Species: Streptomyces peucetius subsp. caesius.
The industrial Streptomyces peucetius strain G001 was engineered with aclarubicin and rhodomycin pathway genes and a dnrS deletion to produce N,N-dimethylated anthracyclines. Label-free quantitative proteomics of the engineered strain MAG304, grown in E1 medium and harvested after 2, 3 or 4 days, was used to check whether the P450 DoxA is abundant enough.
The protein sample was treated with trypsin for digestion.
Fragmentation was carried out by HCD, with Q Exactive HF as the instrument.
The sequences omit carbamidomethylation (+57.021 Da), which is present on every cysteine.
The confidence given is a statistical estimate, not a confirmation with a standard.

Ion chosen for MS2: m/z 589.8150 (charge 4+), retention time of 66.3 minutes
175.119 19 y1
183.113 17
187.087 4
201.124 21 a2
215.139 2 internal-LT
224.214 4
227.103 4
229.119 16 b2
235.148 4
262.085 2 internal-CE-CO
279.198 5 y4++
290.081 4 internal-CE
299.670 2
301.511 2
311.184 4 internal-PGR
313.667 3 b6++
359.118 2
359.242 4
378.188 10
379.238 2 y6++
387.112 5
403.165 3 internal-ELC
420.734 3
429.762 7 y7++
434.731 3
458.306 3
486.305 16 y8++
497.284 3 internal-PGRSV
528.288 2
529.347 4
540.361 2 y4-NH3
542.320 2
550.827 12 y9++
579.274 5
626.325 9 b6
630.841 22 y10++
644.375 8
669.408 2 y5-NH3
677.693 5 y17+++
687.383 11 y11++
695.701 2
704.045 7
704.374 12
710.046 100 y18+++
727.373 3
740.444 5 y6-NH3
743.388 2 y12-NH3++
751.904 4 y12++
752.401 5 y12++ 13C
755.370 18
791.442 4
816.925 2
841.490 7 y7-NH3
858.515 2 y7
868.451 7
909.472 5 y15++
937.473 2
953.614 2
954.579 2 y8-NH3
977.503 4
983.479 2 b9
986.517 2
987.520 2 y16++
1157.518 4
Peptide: IDPGRSVEELCELTAELLRR (95%)
PTMs: only the fixed ones
Formula: C99H170N30O34S
Mass error: +3.9 ppm
Backbone bonds with an ion: 14 of 19
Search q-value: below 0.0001
Observed mass: 2355.231 Da